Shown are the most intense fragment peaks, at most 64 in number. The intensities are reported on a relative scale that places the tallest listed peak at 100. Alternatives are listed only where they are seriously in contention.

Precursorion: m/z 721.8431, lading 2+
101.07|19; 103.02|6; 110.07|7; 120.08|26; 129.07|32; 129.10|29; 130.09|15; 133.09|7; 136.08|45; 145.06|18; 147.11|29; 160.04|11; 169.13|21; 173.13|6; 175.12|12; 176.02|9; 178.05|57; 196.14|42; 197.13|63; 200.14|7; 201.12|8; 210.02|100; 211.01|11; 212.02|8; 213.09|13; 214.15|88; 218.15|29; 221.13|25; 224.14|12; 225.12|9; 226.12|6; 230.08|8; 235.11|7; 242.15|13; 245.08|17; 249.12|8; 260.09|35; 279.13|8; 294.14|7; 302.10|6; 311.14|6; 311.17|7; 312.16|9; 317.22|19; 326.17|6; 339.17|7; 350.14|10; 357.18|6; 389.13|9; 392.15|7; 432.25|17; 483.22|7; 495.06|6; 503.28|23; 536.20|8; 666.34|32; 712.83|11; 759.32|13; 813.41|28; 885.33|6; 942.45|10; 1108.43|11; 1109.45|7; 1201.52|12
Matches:
- QISGDEFYADVAK - 0.99
Modifications: none
Chemical formula: C64H95N15O23
Theoretical neutral mass: 1441.6725 Da
Error: -0.6 ppm
Explained intensity: 56%
Bond coverage: 9 of 12
From protein: Spermatogenesis-associated protein 20 (Spata20, Q80YT5)
Position in protein: 354-366
Protein's organism: Mus musculus
Neutral mass: 1441.672 Da
Order not shown by the fragments: Q1-I2, S3-D5
Peaks accounted for:
- a1, 101.07
- F immonium, 120.08
- y1-H2O, 129.10
- y1-NH3, 130.09
- Y immonium, 136.08
- int SG, 145.06
- y1, 147.11
- y2-H2O, 200.14
- y2-NH3, 201.12
- a2, 214.15
- y2, 218.15
- b2-H2O, 224.14
- b2-NH3, 225.12
- int YA, 235.11
- b2, 242.15
- int DE, 245.08
- int SGD, 260.09
- int GDE, 302.10
- int FY, 311.14
- b3-H2O, 311.17
- b3-NH3, 312.16
- y3, 317.22
- int YAD, 350.14
- int ADVA, 357.18
- int SGDE, 389.13
- int DEF, 392.15
- y4, 432.25
- b5-H2O, 483.22
- y5, 503.28
- y6, 666.34
- p-H2O^2, 712.83
- b7-H2O, 759.32
- y7, 813.41
- y8, 942.45
- b10-NH3, 1109.45
- y11, 1201.52

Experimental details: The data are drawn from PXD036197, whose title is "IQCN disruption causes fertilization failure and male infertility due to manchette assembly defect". Species of origin: Mus musculus. Conditions of this sample: strain: C57BL/6J; material: testis; time: 8 weeks of age; extract: calmodulin immunoprecipitation eluate. For digestion, trypsin was used. Spectra from Q Exactive HF. Fragment m/z values are singly charged equivalents where a charge could be assigned, and as recorded otherwise.